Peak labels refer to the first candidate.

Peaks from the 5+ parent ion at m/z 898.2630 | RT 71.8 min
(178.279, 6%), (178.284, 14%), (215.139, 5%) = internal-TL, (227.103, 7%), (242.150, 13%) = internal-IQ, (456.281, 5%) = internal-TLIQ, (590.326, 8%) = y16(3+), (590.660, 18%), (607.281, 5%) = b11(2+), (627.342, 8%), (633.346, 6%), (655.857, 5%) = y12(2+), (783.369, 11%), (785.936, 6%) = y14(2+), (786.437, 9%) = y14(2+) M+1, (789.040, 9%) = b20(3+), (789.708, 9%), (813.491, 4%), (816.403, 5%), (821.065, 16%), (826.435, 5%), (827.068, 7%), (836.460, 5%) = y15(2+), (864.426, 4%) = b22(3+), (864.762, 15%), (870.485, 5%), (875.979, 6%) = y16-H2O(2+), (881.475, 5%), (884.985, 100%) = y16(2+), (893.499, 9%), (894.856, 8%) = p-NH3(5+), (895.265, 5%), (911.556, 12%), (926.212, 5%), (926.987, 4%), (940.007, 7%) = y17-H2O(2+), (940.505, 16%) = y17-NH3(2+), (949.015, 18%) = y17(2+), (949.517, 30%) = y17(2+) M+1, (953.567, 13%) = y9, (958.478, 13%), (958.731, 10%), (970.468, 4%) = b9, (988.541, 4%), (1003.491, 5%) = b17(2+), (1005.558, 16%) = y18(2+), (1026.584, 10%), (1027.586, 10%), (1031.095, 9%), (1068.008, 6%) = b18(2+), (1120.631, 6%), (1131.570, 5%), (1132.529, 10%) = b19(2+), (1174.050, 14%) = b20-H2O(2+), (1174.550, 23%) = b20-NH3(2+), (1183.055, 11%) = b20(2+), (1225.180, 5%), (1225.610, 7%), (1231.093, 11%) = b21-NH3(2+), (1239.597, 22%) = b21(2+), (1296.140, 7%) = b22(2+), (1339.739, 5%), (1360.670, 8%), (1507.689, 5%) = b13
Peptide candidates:
#1 DSM(ox)TVGHIINEFFEQKIEETLIQPTFIYGHPVEISPLAK: good
Modified residues: oxidation on M3; Mass error: +0.4 ppm; Matched intensity: 60%; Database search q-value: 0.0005; Taxon: Bacillus subtilis; Measured neutral mass: 4486.279 Da

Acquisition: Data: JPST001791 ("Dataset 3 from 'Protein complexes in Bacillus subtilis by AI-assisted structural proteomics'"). Sample organism: Bacillus subtilis subsp. subtilis str. 168. Sample details: strain: 168; material: cells, soluble proteome; treatment: in-cell crosslinking with DSSO; extract: crosslinked peptides enriched by cation exchange and size exclusion chromatography. Digest: trypsin. Measurements were performed with Orbitrap Fusion Lumos as the instrument.